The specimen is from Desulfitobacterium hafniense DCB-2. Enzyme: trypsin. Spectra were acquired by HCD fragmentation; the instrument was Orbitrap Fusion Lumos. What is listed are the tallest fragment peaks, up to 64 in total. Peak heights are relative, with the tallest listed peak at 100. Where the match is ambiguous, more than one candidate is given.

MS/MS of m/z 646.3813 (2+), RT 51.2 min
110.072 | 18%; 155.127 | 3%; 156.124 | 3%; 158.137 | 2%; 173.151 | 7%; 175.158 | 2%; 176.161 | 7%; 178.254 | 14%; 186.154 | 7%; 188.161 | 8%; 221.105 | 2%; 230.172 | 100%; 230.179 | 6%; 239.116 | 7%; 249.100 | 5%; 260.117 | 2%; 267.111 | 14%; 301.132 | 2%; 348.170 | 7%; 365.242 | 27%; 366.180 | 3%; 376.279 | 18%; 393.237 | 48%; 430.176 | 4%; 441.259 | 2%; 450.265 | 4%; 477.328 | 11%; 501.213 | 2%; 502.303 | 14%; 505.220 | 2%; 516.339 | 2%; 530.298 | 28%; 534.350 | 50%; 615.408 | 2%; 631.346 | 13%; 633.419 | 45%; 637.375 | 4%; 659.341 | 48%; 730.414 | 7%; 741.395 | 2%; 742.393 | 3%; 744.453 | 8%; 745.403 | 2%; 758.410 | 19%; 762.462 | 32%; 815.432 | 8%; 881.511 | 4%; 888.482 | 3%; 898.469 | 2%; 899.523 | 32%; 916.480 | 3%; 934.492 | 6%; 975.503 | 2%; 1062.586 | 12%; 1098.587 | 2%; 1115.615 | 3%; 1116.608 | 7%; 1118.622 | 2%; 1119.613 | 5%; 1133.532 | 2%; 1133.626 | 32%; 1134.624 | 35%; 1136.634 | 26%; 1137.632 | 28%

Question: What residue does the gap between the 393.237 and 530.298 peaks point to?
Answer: The residue mass of histidine (H) is 137.059, which matches the gap of 137.061.

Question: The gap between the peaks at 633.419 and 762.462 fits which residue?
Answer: Gap 129.043: glutamate (E), residue mass 129.043.

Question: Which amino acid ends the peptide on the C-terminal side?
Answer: Lysine, written K.

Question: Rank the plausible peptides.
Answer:
1. [TMT6plex]-YHEVGTK[TMT6plex] (0.99)

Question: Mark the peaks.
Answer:
- Imm-H, 110.072
- tag ion, 230.172
- internal HE-CO, 239.116
- internal HE-H2O, 249.100
- internal HE, 267.111
- internal HEV-H2O, 348.170
- a1, 365.242
- internal HEV, 366.180
- y1, 376.279
- b1, 393.237
- y6-H2O++, 441.259
- y6++, 450.265
- y2, 477.328
- a2, 502.303
- y3-H2O, 516.339
- b2, 530.298
- y3, 534.350
- y4-H2O, 615.408
- a3, 631.346
- y4, 633.419
- p-H2O++, 637.375
- b3, 659.341
- a4, 730.414
- y5-H2O, 744.453
- b4, 758.410
- y5, 762.462
- b5, 815.432
- y6-H2O, 881.511
- a6, 888.482
- b6-H2O, 898.469
- y6, 899.523
- b6, 916.480

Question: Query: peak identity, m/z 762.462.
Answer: That peak, m/z 762.462, is y5: the last 5 residues (EVGTK), charge 1+.

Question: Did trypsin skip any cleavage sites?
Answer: None were missed.